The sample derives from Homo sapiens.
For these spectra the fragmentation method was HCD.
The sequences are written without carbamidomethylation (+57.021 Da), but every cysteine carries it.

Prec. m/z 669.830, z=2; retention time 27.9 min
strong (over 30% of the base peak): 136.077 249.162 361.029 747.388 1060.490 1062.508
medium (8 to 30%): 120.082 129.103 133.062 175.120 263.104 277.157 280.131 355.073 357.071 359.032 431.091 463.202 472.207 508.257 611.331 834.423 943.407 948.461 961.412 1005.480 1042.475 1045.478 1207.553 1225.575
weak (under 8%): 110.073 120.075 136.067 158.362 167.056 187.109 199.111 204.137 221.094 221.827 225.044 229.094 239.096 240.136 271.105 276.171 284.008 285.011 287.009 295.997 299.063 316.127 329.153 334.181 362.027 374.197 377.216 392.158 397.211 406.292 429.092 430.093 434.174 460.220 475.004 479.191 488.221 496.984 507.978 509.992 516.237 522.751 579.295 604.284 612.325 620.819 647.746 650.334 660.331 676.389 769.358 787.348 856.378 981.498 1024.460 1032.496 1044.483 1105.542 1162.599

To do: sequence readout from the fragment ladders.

In neutral form, the 2+ precursor at m/z 669.830 has a mass of 1337.645 Da.

Reading from the C-terminal end, the y series starts at water plus a proton (19.018):
y1 175.120: +156.102 = R
y2 276.171: +101.051 = T
y3 377.216: +101.045 = T
y4 508.257: +131.041 = M
y5 579.295: +71.038 = A
y6 650.334: +71.039 = A
y7 747.388: +97.054 = P
y8 834.423: +87.035 = S
y9 948.461: +114.038 = N
y10 1005.480: +57.019 = G
y11 1062.508: +57.028 = G
y12 1225.575: +163.067 = Y
From the final y ion to the full peptide (MH+): 113.08 = L/I

b fragments, read from the N-terminus, starting with one proton (1.007):
b2 277.157: +276.150 = maybe L/I + Y; order not shown
b3 334.181: +57.024 = G

Assigned peptide IYGGNSPAAMTTR, theoretical mass 1337.640 Da. Note that the steps do not separate L from I.

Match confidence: 0.99
Peak assignments: 136.077 [imm. Y], 175.120 [y1], 221.094 [int. YG], 229.094 [int. GGN], 240.136 [int. PAA], 249.162 [a2], 276.171 [y2], 277.157 [b2], 316.127 [int. GGNS], 334.181 [b3], 374.197 [y7^2+], 377.216 [y3], 392.158 [int. YGGN], 488.221 [b5-NH3], 508.257 [y4], 522.751 [y11-H2O^2+], 579.295 [y5], 604.284 [y12-H2O^2+], 650.334 [y6], 747.388 [y7], 834.423 [y8], 948.461 [y9], 1005.480 [y10], 1044.483 [y11-H2O], 1045.478 [b11-H2O], 1062.508 [y11], 1207.553 [y12-H2O], 1225.575 [y12]